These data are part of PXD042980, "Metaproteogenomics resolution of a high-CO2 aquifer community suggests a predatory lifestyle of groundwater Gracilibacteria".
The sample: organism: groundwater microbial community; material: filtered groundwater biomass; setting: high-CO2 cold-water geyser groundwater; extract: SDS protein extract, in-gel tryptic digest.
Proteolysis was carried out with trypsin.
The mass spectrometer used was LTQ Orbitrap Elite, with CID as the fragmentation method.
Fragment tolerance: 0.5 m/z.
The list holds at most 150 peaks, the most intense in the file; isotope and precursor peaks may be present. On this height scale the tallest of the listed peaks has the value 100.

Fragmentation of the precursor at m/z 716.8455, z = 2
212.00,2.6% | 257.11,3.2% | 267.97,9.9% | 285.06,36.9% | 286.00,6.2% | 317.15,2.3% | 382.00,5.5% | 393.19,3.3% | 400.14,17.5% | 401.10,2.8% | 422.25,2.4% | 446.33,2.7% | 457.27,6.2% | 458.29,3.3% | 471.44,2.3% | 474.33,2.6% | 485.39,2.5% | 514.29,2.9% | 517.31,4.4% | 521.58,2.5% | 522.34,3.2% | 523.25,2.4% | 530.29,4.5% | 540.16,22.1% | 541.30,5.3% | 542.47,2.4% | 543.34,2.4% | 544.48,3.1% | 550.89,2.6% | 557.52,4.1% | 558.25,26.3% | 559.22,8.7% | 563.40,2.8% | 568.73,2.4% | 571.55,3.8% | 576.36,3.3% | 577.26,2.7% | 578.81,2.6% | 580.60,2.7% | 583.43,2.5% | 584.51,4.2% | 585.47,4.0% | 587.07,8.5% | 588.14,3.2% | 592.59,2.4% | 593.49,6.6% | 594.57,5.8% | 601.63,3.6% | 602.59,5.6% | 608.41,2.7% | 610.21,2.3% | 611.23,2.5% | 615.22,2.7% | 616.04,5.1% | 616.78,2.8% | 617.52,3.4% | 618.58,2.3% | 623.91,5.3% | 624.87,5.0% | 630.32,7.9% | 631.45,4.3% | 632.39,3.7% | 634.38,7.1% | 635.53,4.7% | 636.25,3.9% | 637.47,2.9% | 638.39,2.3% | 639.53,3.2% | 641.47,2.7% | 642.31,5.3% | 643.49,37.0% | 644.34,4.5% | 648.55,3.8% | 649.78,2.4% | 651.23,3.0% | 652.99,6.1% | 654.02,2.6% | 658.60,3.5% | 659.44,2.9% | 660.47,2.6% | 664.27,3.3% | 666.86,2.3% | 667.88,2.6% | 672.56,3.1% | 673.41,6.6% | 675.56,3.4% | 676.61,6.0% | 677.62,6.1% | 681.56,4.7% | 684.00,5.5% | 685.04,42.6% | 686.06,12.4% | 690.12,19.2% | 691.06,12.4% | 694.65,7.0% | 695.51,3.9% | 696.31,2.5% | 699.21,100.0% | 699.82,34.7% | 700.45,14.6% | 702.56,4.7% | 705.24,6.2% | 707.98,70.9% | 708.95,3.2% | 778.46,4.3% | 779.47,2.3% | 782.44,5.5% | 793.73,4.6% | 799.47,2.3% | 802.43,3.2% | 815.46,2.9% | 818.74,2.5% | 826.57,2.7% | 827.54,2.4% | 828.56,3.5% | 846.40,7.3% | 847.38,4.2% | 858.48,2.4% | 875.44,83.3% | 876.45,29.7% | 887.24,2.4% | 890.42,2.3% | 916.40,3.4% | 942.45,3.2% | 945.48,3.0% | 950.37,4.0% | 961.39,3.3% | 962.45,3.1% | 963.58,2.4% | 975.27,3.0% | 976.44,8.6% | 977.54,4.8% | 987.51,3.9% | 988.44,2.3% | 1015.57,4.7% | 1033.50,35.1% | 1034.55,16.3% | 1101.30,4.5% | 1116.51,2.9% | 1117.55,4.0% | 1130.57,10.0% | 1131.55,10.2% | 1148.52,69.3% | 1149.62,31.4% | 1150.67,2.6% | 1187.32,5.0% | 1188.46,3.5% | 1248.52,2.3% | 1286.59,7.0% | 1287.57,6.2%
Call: FHDGTPFNAEAVK
Confidence: confident, 99%
PTMs: none | Formula: C65H93N17O20 | Monoisotopic mass: 1431.6783 Da | Error: -1.3 ppm | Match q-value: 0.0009 | Measured neutral mass: 1431.676 Da | Residues whose order the peaks leave open: F7-N8, A9-E10, A11-V12
Fragment assignments:
257.11 a2
285.06 b2
317.15 y3
400.14 b3
401.10 b3 isotope
517.31 y5
540.16 b5-18
541.30 b5-18 isotope
558.25 b5
559.22 b5 isotope
643.49 y12^2+
707.98 parent-18^2+
778.46 y7
779.47 y7 isotope
875.44 y8
876.45 y8 isotope
916.40 b8
976.44 y9
977.54 y9 isotope
1033.50 y10
1034.55 y10 isotope
1116.51 b10
1130.57 y11-18
1131.55 y11-17
1148.52 y11
1149.62 y11 isotope
1286.59 b12
1287.57 b12 isotope